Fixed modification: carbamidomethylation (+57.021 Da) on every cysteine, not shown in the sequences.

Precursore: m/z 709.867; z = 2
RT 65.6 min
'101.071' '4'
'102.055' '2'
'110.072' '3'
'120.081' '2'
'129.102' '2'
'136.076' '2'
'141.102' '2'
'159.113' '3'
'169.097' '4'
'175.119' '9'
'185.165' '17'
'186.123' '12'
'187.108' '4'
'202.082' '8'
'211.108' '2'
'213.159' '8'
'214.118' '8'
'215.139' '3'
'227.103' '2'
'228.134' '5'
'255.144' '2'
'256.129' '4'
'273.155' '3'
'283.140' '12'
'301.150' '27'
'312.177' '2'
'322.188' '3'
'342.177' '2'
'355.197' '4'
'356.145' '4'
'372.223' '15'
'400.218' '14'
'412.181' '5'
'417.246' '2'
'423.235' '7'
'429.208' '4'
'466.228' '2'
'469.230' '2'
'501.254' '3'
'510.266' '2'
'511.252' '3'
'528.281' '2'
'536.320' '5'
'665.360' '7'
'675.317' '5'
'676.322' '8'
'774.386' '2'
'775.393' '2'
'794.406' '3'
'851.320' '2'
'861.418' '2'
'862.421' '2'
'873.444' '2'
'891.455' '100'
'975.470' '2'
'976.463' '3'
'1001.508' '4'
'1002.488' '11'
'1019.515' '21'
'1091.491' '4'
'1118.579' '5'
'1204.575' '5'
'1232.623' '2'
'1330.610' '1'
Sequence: VSNVQPEEITFR [0.99]
Elemental formula: C62H99N17O21; Theoretical neutral mass: 1417.7201 Da; Share of listed intensity explained: 78%; Cleavages seen: 10 of 11; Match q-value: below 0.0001; Protein's organism: Dicentrarchus labrax; Neutral mass: 1417.719 Da
Peak labels: 891.455: y7, 301.150: b3, 1019.515: y8, 372.223: a4, 400.218: b4, 283.140: b3-H2O, 186.123: int. NV-CO, 1002.488: y8-NH3, 175.119: y1, 202.082: int. SN, 214.118: int. NV, 665.360: y5, 423.235: y3, 228.134: int. VQ, 1118.579: y9, 536.320: y4, 187.108: b2, 429.208: int. SNVQ, 101.071: immonium Q, 356.145: int. PEE, 1001.508: y8-H2O, 169.097: b2-H2O, 159.113: a2, 501.254: y8-H2O^2, 511.252: b5-NH3, 215.139: int. IT, 794.406: y6, 273.155: a3, 322.188: y2, 469.230: int. PEEI, 1232.623: y10, 873.444: y7-H2O, 227.103: int. PE, 120.081: immonium F, 342.177: int. NVQ, 510.266: y8^2, 528.281: b5, 102.055: immonium E
Probably co-isolated: IVLDNSVFSEHR/2 at m/z 708.37, with 213.159: b2, 312.177: y2, 675.317: y5, 774.386: y6, 861.418: y7, 975.470: y8

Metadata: The sample was taken from Dicentrarchus labrax. Conditions of this sample: material: liver; time: 85 days of feeding. Peptides were generated by digestion with trypsin. Measured on Q Exactive.